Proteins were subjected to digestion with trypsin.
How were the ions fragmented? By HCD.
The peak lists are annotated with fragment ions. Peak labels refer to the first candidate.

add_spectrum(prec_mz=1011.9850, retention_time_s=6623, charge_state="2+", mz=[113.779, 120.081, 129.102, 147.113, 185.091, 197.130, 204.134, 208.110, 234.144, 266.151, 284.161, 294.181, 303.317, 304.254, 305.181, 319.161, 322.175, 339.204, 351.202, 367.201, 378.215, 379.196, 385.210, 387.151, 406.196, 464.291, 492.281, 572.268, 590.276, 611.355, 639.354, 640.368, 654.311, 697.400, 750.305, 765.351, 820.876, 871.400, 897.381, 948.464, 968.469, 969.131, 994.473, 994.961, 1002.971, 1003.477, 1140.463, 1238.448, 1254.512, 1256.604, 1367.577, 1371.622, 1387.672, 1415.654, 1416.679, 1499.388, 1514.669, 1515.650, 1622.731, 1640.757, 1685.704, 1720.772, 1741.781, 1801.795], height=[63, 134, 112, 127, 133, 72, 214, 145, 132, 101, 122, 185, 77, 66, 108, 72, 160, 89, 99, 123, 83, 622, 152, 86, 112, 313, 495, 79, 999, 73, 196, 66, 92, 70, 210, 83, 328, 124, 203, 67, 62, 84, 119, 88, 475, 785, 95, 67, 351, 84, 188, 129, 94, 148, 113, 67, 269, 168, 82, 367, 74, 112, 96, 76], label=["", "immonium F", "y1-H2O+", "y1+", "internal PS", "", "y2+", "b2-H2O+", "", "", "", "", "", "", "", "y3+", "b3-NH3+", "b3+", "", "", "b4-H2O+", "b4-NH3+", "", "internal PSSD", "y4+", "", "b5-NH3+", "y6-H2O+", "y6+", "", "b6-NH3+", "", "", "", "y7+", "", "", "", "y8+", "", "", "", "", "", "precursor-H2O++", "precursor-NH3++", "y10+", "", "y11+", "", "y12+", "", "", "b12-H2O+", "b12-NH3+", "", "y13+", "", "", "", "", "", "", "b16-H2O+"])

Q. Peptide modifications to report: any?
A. Yes, the peptide carries carbamidomethylation on C12.

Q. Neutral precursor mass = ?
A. The expression (m/z − 1.00728) × 2 evaluates to 2021.955 Da.

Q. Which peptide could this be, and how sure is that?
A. QPLGLFINNEFC(cam)PSSDGK 0.99

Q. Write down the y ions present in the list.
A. y1, y2, y3, y4, y6, y7, y8, y10, y11, y12 and y13.

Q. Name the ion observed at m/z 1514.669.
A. It is y13+ at m/z 1514.669: the last 13 residues (FINNEFCPSSDGK), charge 1+.

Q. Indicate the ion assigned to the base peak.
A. m/z 590.276 corresponds to y6+, i.e. the last 6 residues (PSSDGK), charge 1+.

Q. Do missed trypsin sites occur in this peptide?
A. None.